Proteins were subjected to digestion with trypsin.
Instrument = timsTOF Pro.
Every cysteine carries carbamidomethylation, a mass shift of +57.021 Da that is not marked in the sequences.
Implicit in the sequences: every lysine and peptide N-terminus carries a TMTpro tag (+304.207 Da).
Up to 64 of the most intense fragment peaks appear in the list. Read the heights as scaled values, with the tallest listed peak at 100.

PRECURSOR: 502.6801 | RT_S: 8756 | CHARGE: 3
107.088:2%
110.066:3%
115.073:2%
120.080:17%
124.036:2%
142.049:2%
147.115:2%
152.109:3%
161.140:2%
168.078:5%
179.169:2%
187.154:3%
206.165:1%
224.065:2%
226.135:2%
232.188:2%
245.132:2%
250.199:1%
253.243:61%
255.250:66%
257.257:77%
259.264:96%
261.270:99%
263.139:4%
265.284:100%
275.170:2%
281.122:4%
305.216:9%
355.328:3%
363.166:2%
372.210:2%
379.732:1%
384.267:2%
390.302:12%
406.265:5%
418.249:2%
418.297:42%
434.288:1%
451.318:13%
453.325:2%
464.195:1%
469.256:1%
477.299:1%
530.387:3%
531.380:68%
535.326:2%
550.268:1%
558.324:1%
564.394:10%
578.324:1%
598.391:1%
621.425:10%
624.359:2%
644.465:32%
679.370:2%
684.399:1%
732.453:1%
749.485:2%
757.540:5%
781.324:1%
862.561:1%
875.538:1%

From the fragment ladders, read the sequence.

For the precursor at m/z 502.6801 in charge state 3+, the neutral mass is 1505.018 Da.

We read the y series from the C-terminus, starting from water plus a proton (19.018):
y1 451.318: +432.300 = K(+304.21)
y2 564.394: +113.076 = L/I
y3 621.425: +57.031 = G
y4 749.485: +128.060 = Q
y5 862.561: +113.076 = L/I
Final y -> MH+: 643.46 = a stretch that the mass alone does not identify

We read the b series from the N-terminus, starting from a proton (1.007):
b1 418.297: +417.290 = L/I with the terminal +304.21
b2 531.380: +113.083 = L/I
b3 644.465: +113.085 = L/I
b4 757.540: +113.075 = L/I

The spectrum is assigned to ILILQGLK, calculated mass 1505.020 Da. These steps cannot tell L from I.

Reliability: firm
Explained peaks: 390.302 (a1) | 418.297 (b1) | 434.288 (y1-NH3) | 451.318 (y1) | 531.380 (b2) | 564.394 (y2) | 621.425 (y3) | 644.465 (b3) | 732.453 (y4-NH3) | 749.485 (y4) | 757.540 (b4) | 862.561 (y5)